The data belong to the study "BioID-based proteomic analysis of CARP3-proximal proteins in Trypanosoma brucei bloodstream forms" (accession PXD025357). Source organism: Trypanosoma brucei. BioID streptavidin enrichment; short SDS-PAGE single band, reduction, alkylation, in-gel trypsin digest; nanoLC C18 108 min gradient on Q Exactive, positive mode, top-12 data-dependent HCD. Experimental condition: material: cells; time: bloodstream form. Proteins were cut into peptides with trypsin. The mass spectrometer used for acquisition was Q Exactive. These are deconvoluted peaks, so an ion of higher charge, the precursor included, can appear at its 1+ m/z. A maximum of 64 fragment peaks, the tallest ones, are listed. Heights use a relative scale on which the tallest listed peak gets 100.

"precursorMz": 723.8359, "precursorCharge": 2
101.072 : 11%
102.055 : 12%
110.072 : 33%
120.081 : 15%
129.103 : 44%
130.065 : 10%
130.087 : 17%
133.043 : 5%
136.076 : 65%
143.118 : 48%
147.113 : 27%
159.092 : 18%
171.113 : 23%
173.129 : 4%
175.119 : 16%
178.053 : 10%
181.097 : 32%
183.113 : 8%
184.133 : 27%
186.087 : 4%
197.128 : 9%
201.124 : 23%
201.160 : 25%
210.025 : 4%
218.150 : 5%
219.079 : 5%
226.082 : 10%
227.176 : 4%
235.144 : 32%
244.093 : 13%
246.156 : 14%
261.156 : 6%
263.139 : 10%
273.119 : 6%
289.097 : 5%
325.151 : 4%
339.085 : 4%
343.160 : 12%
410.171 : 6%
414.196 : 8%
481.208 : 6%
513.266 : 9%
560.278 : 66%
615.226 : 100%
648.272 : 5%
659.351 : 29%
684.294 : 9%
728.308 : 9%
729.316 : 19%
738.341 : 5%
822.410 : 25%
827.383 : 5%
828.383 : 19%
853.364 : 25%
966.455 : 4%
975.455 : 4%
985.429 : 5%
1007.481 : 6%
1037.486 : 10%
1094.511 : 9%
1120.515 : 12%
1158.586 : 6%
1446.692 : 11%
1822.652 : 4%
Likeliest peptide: YVM(ox)ALDQSNFDK, 0.90
Modifications: oxidation on M3 | Monoisotopic mass: 1445.6497 Da | Error: +5.2 ppm | Organism: Trypanosoma brucei | Measured neutral mass: 1445.657 Da | Residues the ladder does not order: Y1-V2, Q7-D11
Annotation:
mz,ion
101.072,imm. Q
120.081,imm. F
129.103,y1-H2O
130.087,y1-NH3
136.076,imm. Y
147.113,y1
235.144,a2
263.139,b2
410.171,b3
481.208,b4
738.341,y6
853.364,y7
966.455,y8
1037.486,y9